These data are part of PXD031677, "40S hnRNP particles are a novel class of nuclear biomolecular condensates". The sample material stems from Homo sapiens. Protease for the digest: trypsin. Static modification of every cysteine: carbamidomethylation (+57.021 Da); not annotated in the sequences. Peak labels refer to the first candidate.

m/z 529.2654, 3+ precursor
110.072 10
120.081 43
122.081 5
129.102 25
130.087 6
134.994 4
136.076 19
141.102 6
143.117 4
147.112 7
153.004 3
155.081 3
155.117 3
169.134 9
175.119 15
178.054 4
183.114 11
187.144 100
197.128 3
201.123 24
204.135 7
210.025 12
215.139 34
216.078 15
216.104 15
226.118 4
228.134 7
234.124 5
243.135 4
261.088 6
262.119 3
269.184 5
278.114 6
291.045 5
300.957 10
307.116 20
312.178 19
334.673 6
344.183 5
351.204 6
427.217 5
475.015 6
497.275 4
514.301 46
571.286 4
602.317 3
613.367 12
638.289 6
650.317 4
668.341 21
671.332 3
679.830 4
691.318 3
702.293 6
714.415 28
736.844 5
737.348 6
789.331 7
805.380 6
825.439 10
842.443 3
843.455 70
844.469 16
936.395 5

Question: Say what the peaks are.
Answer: 147.112: y1 +K, 204.135: y2 +G, 351.204: y3 +F, 571.286: y5 +GY, 668.341: y6 +P, 334.673: y6++, 679.830: y11++, 736.844: y12++ +N, 228.134: b2 +IN, 129.102: y1-H2O, 130.087: y1-NH3, 110.072: imm(H), 120.081: imm(F), 136.076: imm(Y), 737.348: y12++ 13C

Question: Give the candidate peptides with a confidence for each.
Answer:
#1 INFDKYHPGYFGK (high, 99%)
Likely also present: TLETVPLER (2+, m/z 529.30): 175.119: y1, 215.139: b2, 344.183: b3, 514.301: y4, 613.367: y5, 714.415: y6, 843.455: y7